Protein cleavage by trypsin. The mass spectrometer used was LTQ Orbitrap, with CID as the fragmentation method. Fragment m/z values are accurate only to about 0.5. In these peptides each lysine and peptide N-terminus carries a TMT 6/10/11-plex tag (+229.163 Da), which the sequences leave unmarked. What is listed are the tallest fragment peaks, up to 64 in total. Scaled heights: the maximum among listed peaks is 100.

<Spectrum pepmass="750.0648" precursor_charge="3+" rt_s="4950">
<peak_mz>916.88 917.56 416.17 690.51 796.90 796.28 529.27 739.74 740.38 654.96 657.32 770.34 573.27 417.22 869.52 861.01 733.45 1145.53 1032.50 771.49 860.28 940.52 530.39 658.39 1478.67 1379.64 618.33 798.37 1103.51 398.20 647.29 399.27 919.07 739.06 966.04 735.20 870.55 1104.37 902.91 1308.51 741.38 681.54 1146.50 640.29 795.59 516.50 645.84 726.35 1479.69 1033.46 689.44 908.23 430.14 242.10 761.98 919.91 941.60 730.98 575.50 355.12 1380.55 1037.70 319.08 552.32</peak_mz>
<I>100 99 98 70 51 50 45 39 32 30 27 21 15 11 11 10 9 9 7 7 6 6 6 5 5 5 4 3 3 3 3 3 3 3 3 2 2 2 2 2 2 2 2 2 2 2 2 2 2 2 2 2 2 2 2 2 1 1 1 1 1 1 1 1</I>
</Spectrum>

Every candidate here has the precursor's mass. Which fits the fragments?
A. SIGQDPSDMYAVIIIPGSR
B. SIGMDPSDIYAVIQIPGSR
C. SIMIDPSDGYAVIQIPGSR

The answer is B.

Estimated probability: 99%
Marked peaks: 416.17 -> y4+, 529.27 -> y5+ +I, 657.32 -> y6+ +Q, 770.34 -> y7+ +I, 869.52 -> y8+ +V, 940.52 -> y9+ +A, 1103.51 -> y10+ +Y, 618.33 -> b4+, 733.45 -> b5+ +D, 1032.50 -> b8+ +PSD, 1145.53 -> b9+ +I, 573.27 -> b9++, 1308.51 -> b10+ +Y, 654.96 -> b10++, 1379.64 -> b11+ +A, 690.51 -> b11++, 1478.67 -> b12+ +V, 739.74 -> b12++, 796.90 -> b13++ +I, 860.28 -> b14++ +Q, 916.88 -> b15++ +I, 398.20 -> y4-H2O+, 417.22 -> y4+ isotope, 530.39 -> y5+ isotope, 658.39 -> y6+ isotope, 771.49 -> y7+ isotope, 870.55 -> y8+ isotope, 941.60 -> y9+ isotope, 1033.46 -> b8+ isotope, 1104.37 -> y10+ isotope, 1146.50 -> b9+ isotope, 1380.55 -> b11+ isotope, 1479.69 -> b12+ isotope